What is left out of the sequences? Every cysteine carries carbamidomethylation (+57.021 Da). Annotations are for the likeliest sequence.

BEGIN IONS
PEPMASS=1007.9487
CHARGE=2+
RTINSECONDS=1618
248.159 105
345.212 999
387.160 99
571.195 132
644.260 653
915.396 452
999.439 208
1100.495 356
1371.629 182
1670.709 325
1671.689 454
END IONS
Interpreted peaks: y3 345.212 | b6 644.260 | y9 915.396 | b12 1100.495 | b11 999.439 | y15 1371.629 | internal PAGDDD 571.195 | y2 248.159 | b3 387.160
Proposed sequence: DRDAADAAAAATPAGDDDPTK
Posterior probability: 90%
Modified residues: none; Theoretical neutral mass: 2013.8876 Da; Precursor mass error: -2.3 ppm; Share of listed intensity explained: 80%; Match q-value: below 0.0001; From protein: Uncharacterized protein (PANT1444_LOCUS9811, A0A7S0EKA1); Residues: 60-80; Species: Phaeocystis antarctica; Observed mass: 2013.883 Da; Order not shown by the fragments: D1-D3, A4-D6, P13-D18, T20-K21

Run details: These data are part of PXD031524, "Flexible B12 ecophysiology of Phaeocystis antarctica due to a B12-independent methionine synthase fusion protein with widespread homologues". Organism(s): Phaeocystis antarctica. Enzyme used for proteolysis: trypsin. Instrument = Q Exactive.